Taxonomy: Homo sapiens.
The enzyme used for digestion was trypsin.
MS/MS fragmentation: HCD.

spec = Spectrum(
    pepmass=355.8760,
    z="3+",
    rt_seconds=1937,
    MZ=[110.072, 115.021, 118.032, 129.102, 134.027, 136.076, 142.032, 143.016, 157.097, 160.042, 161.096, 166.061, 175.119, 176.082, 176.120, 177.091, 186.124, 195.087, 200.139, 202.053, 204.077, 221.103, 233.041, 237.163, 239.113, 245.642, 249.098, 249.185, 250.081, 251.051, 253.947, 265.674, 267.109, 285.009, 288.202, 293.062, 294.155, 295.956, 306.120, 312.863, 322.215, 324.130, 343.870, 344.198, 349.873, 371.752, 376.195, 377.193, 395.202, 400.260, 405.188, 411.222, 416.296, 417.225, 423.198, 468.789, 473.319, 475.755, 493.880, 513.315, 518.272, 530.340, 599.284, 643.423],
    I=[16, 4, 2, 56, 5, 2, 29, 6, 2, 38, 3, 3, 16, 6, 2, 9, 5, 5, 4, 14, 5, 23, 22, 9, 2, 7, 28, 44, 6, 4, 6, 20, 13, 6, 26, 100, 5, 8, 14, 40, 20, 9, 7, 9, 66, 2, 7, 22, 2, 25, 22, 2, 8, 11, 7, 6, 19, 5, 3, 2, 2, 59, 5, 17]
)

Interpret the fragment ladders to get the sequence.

The precursor sits at m/z 355.8760 with charge 3+, so the neutral mass is 1064.606 Da.

y ions in order from the C-terminus, measured from water plus a proton (19.018):
y1 175.119: +156.101 = R
y2 288.202: +113.083 = L/I
y3 416.296: +128.094 = K
y4 473.319: +57.023 = G
y5 530.340: +57.021 = G
y6 643.423: +113.083 = L/I
Delta (MH+ - last y): 422.19 = a gap, not read here

Starting from a proton (1.007), the b series reads from the N-terminus:
b2 267.109: +266.102 = tentatively E + H, order unknown
b3 324.130: +57.021 = G
b4 423.198: +99.068 = V

These steps get as far as (266.102 Da)GVLGGKLR, leaving the gaps open. L stands for leucine or isoleucine, which have the same mass.

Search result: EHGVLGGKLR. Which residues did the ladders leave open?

- EH: calculated 266.102, observed 266.102
Its calculated mass is 1064.609 Da, and the precursor gives 1064.606.

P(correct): 0.99
Labelled peaks: 110.072 [imm H]; 129.102 [GV-28 internal]; 157.097 [GV internal]; 175.119 [y_1]; 186.124 [GK internal]; 195.087 [HG internal]; 200.139 [y_3-17^2+]; 237.163 [y_4^2+]; 239.113 [a_2]; 249.098 [b_2-18]; 265.674 [y_5^2+]; 267.109 [b_2]; 288.202 [y_2]; 294.155 [HGV internal]; 306.120 [b_3-18]; 312.863 [y_9^3+]; 322.215 [y_6^2+]; 324.130 [b_3]; 349.873 [precursor-18^3+]; 371.752 [y_7^2+]; 395.202 [a_4]; 400.260 [y_8^2+]; 405.188 [b_4-18]; 416.296 [y_3]; 423.198 [b_4]; 468.789 [y_9^2+]; 473.319 [y_4]; 513.315 [y_5-17]; 518.272 [b_5-18]; 530.340 [y_5]; 643.423 [y_6]